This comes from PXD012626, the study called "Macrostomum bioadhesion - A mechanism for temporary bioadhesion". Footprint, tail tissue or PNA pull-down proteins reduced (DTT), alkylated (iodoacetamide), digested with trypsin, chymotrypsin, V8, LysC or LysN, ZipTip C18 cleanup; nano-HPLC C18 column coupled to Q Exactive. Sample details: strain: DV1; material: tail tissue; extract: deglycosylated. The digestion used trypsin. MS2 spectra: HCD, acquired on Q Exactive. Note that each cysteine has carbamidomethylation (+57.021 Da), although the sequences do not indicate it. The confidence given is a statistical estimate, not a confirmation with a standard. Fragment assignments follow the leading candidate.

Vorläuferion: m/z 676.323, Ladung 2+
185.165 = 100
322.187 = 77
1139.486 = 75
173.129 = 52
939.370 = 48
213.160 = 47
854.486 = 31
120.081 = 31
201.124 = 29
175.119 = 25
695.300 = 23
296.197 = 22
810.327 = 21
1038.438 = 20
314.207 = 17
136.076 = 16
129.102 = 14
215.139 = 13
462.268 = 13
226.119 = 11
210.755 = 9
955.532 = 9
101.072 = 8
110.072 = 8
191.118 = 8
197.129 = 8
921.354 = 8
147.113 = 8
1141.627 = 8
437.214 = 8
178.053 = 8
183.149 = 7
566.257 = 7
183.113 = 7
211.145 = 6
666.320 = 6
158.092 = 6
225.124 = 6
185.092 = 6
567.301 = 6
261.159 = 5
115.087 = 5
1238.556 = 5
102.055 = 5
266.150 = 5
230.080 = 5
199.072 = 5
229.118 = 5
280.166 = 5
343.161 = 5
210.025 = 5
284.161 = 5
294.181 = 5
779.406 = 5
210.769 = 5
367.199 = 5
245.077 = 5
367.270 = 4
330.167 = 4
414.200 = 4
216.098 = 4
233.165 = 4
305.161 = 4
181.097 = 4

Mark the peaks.
102.055 immonium E, 120.081 immonium F, 158.092 y1-NH3+, 173.129 internal-VT-CO, 175.119 y1+, 183.113 internal-VT-H2O, 185.165 a2+, 201.124 internal-VT, 213.160 b2+, 229.118 internal-VE, 245.077 internal-ED, 296.197 b3-H2O+, 305.161 y2-NH3+, 314.207 b3+, 322.187 y2+, 330.167 internal-TVE, 437.214 y3+, 566.257 y4+, 695.300 y5+, 810.327 y6+, 921.354 y7-H2O+, 939.370 y7+, 1038.438 y8+, 1139.486 y9+, 1238.556 y10+

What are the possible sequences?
{"IVTVEDEEDFR": 0.99}